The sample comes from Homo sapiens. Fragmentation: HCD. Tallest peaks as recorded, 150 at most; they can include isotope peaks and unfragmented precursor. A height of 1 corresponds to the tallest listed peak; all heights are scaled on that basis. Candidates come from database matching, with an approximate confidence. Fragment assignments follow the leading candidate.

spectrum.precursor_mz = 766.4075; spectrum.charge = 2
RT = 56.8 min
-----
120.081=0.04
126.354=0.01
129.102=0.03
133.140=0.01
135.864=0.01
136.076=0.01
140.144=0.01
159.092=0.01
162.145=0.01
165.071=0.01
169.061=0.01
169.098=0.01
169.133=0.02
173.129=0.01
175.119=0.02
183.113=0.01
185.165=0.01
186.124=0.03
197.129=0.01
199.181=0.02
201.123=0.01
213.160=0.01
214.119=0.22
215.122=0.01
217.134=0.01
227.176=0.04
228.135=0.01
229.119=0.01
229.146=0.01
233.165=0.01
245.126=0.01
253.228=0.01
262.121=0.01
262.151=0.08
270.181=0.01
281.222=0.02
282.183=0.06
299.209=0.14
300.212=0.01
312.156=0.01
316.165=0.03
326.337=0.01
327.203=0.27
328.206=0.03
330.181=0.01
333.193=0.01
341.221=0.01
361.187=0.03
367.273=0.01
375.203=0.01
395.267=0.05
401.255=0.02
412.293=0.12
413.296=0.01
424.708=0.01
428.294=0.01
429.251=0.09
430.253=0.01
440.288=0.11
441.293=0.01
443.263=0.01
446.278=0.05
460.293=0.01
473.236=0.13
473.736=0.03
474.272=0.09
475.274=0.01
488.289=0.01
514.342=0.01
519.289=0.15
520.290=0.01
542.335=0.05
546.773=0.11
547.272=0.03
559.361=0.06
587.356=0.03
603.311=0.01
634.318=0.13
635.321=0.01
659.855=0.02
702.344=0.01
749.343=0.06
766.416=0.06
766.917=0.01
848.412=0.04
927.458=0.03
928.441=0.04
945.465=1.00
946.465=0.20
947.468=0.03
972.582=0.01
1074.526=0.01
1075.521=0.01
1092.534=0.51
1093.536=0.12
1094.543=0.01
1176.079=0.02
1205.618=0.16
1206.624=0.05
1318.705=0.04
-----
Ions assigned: y1 +R at 175.119, y2 +S at 262.151, y4 +KE at 519.289, y5 +D at 634.318, y6 +D at 749.343, y7 +V at 848.412, y7++ at 424.708, y8 +P at 945.465, y8++ at 473.236, y9 +F at 1092.534, y9++ at 546.773, y10 +L at 1205.618, y10++ at 603.311, y11 +L at 1318.705, y11++ at 659.855, b3 +GGV at 214.119, b4 +L at 327.203, b5 +L at 440.288, b6 +F at 587.356, y2-NH3 at 245.126, y8-H2O at 927.458, y8-NH3 at 928.441, y9-H2O at 1074.526, a3 at 186.124, a4 at 299.209, a5 at 412.293, a6 at 559.361, internal PV-CO at 169.133, internal VL-CO at 185.165, internal PV at 197.129, internal LL-CO at 199.181, internal VL at 213.160, internal LL at 227.176, internal GVL at 270.181, internal PVD at 312.156, imm(F) at 120.081, b3 M+1 at 215.122, a4 M+1 at 300.212, b4 M+1 at 328.206, a5 M+1 at 413.296, b5 M+1 at 441.293, y8++ M+1 at 473.736, y4 M+1 at 520.290, y9++ M+1 at 547.272, y5 M+1 at 635.321, y8 M+1 at 946.465, y8 M+2 at 947.468, y9-H2O M+1 at 1075.521, y9 M+1 at 1093.536, y9 M+2 at 1094.543, y10 M+1 at 1206.624
Suggested sequence: GGVLLFPVDDKESR, 0.99
Modified residues: none
Mass error: -2.5 ppm
Backbone bonds with an ion: 10 of 13
Protein match: Chromodomain-helicase-DNA-binding protein 1-like (CHD1L, Q86WJ1)
Position in protein: 778-791
Observed mass: 1530.800 Da
Residues whose order the peaks leave open: G1-V3, K11-E12